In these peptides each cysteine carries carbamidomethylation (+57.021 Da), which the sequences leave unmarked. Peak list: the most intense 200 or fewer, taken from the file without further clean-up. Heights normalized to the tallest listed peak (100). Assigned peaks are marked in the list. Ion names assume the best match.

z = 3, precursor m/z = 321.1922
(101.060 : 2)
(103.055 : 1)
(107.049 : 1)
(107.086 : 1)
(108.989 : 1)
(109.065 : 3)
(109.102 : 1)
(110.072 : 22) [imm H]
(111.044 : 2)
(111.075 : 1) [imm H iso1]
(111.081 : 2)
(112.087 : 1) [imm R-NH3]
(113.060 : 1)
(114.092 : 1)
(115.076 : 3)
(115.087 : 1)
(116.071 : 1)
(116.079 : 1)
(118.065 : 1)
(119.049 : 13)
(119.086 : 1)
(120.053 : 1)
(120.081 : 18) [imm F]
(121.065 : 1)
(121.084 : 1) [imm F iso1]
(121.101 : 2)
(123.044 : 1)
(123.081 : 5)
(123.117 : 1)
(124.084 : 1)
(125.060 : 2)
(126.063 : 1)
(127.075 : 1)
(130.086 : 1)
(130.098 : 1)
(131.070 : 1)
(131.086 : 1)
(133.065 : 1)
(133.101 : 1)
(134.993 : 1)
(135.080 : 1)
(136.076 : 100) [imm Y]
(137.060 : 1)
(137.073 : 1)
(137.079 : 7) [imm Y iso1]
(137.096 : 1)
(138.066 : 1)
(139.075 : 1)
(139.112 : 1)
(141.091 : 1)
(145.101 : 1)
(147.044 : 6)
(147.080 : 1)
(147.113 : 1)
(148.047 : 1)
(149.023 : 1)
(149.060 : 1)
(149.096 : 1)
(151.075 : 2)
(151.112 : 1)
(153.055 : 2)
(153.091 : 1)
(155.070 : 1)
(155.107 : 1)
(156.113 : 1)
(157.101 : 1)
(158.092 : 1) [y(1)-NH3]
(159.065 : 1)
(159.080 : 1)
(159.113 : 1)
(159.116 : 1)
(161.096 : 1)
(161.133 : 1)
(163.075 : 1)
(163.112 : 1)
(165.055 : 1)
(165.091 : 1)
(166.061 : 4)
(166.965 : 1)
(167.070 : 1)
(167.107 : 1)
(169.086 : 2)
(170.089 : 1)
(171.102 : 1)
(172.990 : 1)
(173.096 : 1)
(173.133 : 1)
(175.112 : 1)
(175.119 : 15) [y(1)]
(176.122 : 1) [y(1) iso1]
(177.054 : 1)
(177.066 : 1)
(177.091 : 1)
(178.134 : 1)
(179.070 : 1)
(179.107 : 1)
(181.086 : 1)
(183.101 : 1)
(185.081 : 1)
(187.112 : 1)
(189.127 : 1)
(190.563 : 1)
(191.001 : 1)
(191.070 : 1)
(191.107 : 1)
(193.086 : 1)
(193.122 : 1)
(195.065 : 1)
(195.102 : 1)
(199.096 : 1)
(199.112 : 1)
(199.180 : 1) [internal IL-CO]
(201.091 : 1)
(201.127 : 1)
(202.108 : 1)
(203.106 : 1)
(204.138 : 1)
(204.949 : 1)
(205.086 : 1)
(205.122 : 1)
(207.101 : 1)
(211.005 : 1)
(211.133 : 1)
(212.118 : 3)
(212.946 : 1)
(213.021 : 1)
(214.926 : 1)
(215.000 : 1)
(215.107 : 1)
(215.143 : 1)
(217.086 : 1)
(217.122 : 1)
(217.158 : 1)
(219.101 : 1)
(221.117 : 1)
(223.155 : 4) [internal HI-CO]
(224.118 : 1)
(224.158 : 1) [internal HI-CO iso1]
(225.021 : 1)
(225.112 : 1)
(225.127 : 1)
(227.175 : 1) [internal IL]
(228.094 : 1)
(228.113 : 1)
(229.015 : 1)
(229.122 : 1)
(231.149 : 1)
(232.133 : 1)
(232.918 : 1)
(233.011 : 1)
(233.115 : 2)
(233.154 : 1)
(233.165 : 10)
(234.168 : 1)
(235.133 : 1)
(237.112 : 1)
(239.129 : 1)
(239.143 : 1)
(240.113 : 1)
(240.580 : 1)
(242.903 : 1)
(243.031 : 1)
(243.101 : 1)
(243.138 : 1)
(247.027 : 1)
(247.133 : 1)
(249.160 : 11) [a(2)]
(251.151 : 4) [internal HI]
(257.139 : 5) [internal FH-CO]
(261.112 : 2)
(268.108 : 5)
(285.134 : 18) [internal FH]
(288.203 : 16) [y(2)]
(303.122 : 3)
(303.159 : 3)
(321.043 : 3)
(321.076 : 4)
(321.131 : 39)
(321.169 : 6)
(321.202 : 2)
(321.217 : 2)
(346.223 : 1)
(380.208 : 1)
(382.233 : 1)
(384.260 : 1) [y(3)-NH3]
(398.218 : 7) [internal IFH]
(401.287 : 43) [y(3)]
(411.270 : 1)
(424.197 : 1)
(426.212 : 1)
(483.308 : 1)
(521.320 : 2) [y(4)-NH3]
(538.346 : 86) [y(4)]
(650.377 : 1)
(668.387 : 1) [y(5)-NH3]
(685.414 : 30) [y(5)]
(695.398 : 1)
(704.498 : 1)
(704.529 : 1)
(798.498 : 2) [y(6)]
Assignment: YIFHILR, probability 0.99
Explained intensity: 65%; Backbone bonds with an ion: 6 of 6; Neutral mass: 960.555 Da; Residues the ladder does not order: none

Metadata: Taxonomy: Nicotiana benthamiana. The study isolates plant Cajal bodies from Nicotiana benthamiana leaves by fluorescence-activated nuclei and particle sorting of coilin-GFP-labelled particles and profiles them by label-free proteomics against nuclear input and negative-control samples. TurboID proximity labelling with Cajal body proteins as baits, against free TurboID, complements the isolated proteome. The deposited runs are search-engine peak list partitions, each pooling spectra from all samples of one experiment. The sample: material: leaf; extract: streptavidin-enriched biotinylated proteins; treatment: biotin labelling; method: Q Exactive HF, top7; pooled peak list. Enzyme used for proteolysis: trypsin. Fragments with a clear isotope pattern were recalculated as singly charged ions.